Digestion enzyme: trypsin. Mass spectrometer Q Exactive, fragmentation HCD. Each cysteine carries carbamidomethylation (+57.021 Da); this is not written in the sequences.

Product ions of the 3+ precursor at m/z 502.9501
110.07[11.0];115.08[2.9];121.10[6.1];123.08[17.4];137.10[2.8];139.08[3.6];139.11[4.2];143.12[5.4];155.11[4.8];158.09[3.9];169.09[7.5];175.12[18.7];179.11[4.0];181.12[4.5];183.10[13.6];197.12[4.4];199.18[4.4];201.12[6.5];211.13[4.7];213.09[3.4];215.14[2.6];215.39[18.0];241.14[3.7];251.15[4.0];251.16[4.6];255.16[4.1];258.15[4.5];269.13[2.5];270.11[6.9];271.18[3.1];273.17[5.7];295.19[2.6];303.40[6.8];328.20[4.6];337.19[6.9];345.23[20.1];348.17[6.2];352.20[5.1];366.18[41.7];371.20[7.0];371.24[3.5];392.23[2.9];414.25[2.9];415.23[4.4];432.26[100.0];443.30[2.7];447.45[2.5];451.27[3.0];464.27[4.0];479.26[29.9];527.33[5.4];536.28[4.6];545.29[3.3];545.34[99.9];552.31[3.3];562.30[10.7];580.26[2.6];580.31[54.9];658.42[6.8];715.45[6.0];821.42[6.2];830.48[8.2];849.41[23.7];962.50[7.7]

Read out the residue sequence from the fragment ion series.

Neutral precursor mass: 1505.828 Da, from m/z 502.9501 at charge 3+.

y series, C-terminal residue first, counted from water plus a proton (19.018):
y1 175.12: +156.10 = R
y3 345.23: +170.11 = perhaps A + V, or G + L/I (order unknown)
y4 432.26: +87.03 = S
y5 545.34: +113.08 = L/I
y6 658.42: +113.08 = L/I
y7 715.45: +57.03 = G
y8 830.48: +115.03 = D
What remains between the final y ion and the whole peptide (MH+)? 676.36 = residues not identified by this step

b ions in order from the N-terminus, measured from a proton (1.007):
b? 366.18: +365.17 = residues not identified by this step
b? 479.26: +113.08 = L/I
b? 580.31: +101.05 = T
b? 849.41: +269.10 = residues not identified by this step
b? 962.50: +113.09 = L/I

Joining the ladders at b 580.31 and y 830.48: 97.05 = P

Sequence with mass gaps: [365.17]LTPDGLLS[170.11]R. Each L may be isoleucine.

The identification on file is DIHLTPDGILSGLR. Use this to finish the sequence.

365.17 = DIH (calculated 365.170)
170.11 = GL (calculated 170.106)
Peptide mass: 1505.820 Da (calculated).

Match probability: 99%
Peaks accounted for:
110.07: H immonium
158.09: y1-NH3+
175.12: y1+
201.12: a2+
213.09: internal-PD
215.14: internal-LT
251.15: internal-IH
258.15: internal-LSG
270.11: internal-PDG
271.18: y2-NH3+
273.17: y5++
328.20: y3-NH3+
345.23: y3+
348.17: b3-H2O+
352.20: internal-HLT
366.18: b3+
414.25: y4-H2O+
415.23: y4-NH3+
432.26: y4+
451.27: a4+
464.27: y9++
479.26: b4+
527.33: y5-H2O+
545.34: y5+
552.31: a5+
562.30: b5-H2O+
580.31: b5+
658.42: y6+
715.45: y7+
821.42: a8+
830.48: y8+
849.41: b8+
962.50: b9+